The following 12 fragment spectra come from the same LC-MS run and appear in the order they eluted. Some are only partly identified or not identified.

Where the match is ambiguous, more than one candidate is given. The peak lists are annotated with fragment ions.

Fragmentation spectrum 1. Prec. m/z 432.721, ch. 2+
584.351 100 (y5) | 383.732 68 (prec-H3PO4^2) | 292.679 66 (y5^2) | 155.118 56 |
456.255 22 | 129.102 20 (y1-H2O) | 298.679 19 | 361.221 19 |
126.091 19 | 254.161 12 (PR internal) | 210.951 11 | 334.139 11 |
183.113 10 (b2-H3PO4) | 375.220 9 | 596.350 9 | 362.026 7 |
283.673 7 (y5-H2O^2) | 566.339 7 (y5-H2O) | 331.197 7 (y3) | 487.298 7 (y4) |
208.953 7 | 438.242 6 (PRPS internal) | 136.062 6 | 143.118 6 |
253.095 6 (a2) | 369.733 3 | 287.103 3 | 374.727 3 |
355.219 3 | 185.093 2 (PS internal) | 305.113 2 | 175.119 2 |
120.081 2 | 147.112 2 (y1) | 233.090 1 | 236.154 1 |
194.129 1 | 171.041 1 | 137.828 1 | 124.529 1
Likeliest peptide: S(+79.97)LPRPSK
Est. probability: 0.85
Other candidates: S(+79.97)IPRPSK 0.05
Monoisotopic mass: 863.4266 Da
Intensity explained: 59%
Backbone bonds with an ion: 4 of 6
Residues whose order the peaks leave open: S1-L2, P5-S6

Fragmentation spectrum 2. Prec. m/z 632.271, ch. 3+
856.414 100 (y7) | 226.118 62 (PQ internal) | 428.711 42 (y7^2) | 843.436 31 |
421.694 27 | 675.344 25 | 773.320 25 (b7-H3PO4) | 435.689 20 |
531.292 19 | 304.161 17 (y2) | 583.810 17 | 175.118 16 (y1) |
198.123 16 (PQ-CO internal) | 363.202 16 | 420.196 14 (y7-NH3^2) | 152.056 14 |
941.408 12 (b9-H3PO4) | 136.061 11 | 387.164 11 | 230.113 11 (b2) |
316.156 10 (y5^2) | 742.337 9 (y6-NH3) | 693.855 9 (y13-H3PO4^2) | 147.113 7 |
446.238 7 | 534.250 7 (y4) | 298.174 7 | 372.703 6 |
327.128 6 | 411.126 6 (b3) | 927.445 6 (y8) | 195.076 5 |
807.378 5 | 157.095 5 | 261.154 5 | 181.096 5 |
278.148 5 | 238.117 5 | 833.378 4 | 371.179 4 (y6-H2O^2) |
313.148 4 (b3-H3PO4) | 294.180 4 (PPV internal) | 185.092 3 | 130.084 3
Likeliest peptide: TQT(+79.97)PPVS(+79.97)PAPQPTEER
Est. probability: 0.90
Other candidates: T(+79.97)QTPPVS(+79.97)PAPQPTEER 0.10
Monoisotopic mass: 1893.7911 Da
Intensity explained: 58%
Backbone bonds with an ion: 8 of 15
Residues whose order the peaks leave open: T1-Q2, P4-P8, P10-Q11, T13-E14

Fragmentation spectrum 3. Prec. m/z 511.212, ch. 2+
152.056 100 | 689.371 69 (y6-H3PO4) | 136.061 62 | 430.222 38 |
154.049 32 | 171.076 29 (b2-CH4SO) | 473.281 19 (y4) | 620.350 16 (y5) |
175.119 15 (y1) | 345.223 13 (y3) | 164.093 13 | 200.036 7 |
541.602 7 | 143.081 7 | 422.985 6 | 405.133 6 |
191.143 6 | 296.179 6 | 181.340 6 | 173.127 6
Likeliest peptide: SM(+15.99)S(+79.97)FQGIR
Est. probability: 0.90
Other candidates: S(+79.97)M(+15.99)SFQGIR 0.05
Monoisotopic mass: 1020.4100 Da
Intensity explained: 35%
Backbone bonds with an ion: 4 of 7
Residues whose order the peaks leave open: S1-S3, G6-I7

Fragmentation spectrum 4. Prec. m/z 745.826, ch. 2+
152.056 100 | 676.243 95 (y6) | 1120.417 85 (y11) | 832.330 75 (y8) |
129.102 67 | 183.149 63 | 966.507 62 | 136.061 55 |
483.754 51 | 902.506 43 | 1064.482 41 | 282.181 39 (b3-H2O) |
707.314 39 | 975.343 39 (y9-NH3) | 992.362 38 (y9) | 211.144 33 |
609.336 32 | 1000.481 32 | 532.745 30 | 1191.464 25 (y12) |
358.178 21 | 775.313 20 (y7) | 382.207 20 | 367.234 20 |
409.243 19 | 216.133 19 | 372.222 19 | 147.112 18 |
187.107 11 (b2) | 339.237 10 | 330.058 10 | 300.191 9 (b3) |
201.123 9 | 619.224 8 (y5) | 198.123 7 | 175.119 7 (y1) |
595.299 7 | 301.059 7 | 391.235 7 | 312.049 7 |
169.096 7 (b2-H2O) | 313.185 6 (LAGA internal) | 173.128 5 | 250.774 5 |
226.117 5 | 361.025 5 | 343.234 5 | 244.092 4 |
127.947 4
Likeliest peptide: VSLAGAC(+57.02)GVGGY(+79.97)GSR
Est. probability: 0.99
Monoisotopic mass: 1489.6385 Da
Intensity explained: 35%
Backbone bonds with an ion: 9 of 14
Residues whose order the peaks leave open: V1-S2, G5-A6, G11-S14

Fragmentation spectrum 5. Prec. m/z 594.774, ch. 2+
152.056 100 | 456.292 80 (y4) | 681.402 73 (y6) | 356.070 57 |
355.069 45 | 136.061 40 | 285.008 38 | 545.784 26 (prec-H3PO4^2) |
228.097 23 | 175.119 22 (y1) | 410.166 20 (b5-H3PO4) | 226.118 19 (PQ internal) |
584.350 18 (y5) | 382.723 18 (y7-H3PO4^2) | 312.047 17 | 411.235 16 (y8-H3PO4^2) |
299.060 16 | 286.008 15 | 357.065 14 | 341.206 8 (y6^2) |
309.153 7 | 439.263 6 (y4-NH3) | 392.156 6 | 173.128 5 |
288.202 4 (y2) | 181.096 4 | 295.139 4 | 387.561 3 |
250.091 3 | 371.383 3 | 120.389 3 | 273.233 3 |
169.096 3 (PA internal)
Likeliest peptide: (-17.03)-QASGT(+79.97)PQPALR
Est. probability: 0.99
Monoisotopic mass: 1187.5336 Da
Intensity explained: 43%
Backbone bonds with an ion: 5 of 10
Residues whose order the peaks leave open: Q1-T5, P8-A9

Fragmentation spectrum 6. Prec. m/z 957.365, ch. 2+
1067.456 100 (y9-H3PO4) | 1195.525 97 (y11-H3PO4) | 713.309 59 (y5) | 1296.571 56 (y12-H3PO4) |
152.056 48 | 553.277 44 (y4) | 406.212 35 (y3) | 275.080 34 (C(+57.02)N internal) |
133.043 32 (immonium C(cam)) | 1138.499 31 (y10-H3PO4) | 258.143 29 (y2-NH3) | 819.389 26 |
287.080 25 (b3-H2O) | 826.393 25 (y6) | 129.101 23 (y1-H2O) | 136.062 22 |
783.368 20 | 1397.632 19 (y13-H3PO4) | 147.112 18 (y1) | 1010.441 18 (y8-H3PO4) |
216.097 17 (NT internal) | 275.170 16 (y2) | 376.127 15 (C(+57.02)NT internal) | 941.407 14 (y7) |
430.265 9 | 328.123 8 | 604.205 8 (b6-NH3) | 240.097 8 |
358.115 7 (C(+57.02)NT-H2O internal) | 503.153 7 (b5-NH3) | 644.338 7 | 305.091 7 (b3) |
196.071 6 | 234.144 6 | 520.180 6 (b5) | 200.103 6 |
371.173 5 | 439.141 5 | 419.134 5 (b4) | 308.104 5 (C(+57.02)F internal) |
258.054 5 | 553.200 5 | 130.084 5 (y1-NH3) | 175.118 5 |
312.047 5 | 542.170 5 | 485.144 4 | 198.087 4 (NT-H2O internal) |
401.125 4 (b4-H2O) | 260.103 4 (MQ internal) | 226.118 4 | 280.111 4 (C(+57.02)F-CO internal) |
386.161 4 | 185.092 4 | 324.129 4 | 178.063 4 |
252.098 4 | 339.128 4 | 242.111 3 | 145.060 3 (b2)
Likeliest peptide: GSC(+57.02)NTTGAGS(+79.97)DIC(+57.02)FMQK
Est. probability: 0.99
Monoisotopic mass: 1912.7155 Da
Intensity explained: 77%
Backbone bonds with an ion: 11 of 16
Residues whose order the peaks leave open: G1-S2, T6-S10

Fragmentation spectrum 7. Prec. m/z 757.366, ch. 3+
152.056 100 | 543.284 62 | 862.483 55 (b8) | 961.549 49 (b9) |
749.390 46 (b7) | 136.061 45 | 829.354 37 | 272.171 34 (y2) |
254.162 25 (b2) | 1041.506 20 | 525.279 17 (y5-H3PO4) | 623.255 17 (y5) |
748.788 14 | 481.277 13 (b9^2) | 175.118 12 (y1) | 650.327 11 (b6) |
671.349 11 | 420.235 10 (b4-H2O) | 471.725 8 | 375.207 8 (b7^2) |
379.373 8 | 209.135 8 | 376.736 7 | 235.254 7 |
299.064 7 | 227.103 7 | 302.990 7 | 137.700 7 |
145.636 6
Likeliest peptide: RPPSPDVIVLSDNEQPSS(+79.97)PR
Est. probability: 0.50
Other candidates: RPPSPDVIVLS(+79.97)DNEQPSSPR 0.30; RPPSPDVIVLSDNEQPS(+79.97)SPR 0.10

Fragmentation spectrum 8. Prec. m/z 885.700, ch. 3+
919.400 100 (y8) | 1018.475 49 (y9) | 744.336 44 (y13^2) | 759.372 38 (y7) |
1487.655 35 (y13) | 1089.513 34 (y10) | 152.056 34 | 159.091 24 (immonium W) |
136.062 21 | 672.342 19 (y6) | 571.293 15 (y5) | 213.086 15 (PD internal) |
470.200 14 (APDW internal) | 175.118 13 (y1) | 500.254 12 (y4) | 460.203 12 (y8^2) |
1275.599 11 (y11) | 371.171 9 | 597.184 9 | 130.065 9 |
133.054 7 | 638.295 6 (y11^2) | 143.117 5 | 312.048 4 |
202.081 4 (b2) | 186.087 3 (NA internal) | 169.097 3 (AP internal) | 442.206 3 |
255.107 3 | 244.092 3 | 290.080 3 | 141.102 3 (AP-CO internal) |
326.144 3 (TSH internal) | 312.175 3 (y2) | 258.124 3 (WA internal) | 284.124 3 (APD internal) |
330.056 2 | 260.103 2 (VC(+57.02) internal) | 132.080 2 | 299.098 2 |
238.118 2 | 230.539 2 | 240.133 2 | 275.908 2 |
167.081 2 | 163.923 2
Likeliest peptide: SNS(+79.97)DNNLNASAPDWAVC(+57.02)STATSHR
Est. probability: 0.65
Other candidates: SNSDNNLNAS(+79.97)APDWAVC(+57.02)STATSHR 0.30

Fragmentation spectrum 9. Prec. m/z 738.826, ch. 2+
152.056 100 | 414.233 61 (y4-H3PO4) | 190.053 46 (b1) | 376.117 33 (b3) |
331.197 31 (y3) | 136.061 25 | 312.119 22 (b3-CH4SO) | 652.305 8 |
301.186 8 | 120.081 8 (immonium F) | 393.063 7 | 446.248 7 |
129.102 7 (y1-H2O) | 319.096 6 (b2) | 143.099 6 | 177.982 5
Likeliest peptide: (+42.01)-M(+15.99)EGISNFKT(+79.97)PSK
Est. probability: 0.85
Monoisotopic mass: 1475.6367 Da
Intensity explained: 56%
Backbone bonds with an ion: 4 of 11
Residues whose order the peaks leave open: I4-T9, P10-K12

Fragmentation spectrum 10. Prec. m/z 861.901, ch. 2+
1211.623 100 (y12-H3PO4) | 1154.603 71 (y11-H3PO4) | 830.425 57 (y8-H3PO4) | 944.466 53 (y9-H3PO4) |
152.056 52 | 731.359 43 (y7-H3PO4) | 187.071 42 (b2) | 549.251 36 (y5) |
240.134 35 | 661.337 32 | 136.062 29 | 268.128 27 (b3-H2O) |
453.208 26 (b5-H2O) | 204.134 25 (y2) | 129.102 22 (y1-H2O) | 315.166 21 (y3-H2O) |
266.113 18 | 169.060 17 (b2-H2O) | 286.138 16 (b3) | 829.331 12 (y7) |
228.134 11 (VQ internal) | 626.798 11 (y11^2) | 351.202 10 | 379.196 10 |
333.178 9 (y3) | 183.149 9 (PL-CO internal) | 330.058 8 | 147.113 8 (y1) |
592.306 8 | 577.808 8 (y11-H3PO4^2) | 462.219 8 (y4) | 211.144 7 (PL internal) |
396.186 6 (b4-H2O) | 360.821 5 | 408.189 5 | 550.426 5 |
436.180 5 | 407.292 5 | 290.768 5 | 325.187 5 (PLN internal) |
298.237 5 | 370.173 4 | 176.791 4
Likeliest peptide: EGVQGPLNVS(+79.97)LSEEGK
Est. probability: 0.98
Monoisotopic mass: 1721.7873 Da
Intensity explained: 72%
Backbone bonds with an ion: 9 of 15
Residues whose order the peaks leave open: E1-G2, Q4-G5, P6-V9, S10-L11

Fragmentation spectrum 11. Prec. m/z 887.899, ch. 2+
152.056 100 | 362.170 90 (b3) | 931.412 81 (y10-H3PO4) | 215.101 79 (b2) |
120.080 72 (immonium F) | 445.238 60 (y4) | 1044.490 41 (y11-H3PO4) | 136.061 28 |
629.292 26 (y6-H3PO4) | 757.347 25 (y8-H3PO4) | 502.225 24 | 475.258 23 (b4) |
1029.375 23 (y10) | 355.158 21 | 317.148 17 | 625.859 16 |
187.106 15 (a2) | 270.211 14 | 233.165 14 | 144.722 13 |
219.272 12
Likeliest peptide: DVFLSAISSGADS(+79.97)PNSK
Est. probability: 0.95
Monoisotopic mass: 1773.7822 Da
Intensity explained: 67%
Backbone bonds with an ion: 5 of 16
Residues whose order the peaks leave open: D1-V2, S5-I7, S8-S13, P14-K17

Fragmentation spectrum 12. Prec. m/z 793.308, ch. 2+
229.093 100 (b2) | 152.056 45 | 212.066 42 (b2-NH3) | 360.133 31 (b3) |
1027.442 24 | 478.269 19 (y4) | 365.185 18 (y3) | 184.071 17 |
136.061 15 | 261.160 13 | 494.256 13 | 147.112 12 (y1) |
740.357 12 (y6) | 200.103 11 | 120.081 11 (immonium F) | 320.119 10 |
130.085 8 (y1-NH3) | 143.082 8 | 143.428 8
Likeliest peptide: NNMTAS(+79.97)M(+15.99)FDLSMK
Est. probability: 0.90
Other candidates: NNMT(+79.97)ASM(+15.99)FDLSMK 0.10
Monoisotopic mass: 1584.6024 Da
Intensity explained: 61%
Backbone bonds with an ion: 6 of 12
Residues whose order the peaks leave open: T4-M7, F8-D9, S11-M12

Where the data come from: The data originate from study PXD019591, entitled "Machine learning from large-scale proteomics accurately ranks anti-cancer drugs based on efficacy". Sample species: Homo sapiens. The sample: material: cancer cell line. Digest: trypsin. The instrument was Q Exactive Plus.